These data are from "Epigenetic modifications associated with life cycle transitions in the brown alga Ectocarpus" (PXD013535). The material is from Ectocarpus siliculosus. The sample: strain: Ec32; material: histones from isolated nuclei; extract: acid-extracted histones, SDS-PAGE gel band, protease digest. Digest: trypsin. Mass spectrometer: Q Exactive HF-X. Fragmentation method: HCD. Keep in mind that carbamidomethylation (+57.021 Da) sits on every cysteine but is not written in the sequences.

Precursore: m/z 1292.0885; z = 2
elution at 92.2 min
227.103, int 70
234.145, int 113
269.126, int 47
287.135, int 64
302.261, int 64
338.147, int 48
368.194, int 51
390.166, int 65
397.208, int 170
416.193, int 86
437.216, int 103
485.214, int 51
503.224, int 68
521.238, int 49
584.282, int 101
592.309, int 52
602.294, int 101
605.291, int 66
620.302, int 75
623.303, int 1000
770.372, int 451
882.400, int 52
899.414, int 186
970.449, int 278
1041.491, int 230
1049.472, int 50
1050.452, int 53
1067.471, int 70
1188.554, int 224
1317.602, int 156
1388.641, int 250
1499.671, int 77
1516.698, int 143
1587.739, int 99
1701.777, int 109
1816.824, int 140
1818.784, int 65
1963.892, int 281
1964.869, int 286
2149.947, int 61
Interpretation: AAGSFSVFDNAQAEFAAEFPEYSK
How sure: 0.99
PTMs: none
Molecular formula: C118H163N27O39
Theoretical neutral mass: 2582.1601 Da
Cleavages seen: 18 of 23
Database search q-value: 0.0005
From protein: CAB/ELIP/HLIP superfamily of protein (Esi_0256_0036, D7FTS3)
Organism: Ectocarpus siliculosus
Stretches of unproven order: A1-S4, P20-E21, S23-K24
Explained peaks: 227.103 (int PE); 234.145 (y2); 269.126 (b4-H2O); 287.135 (b4); 390.166 (int PEY); 397.208 (y3); 416.193 (b5-H2O); 503.224 (b6-H2O); 521.238 (b6); 592.309 (a7); 602.294 (b7-H2O); 605.291 (y5-H2O); 620.302 (b7); 623.303 (y5); 770.372 (y6); 882.400 (b9); 899.414 (y7); 970.449 (y8); 1041.491 (y9); 1049.472 (b11-H2O); 1050.452 (b11-NH3); 1067.471 (b11); 1188.554 (y10); 1317.602 (y11); 1388.641 (y12); 1499.671 (y13-NH3); 1516.698 (y13); 1587.739 (y14); 1701.777 (y15); 1816.824 (y16); 1963.892 (y17); 2149.947 (y19)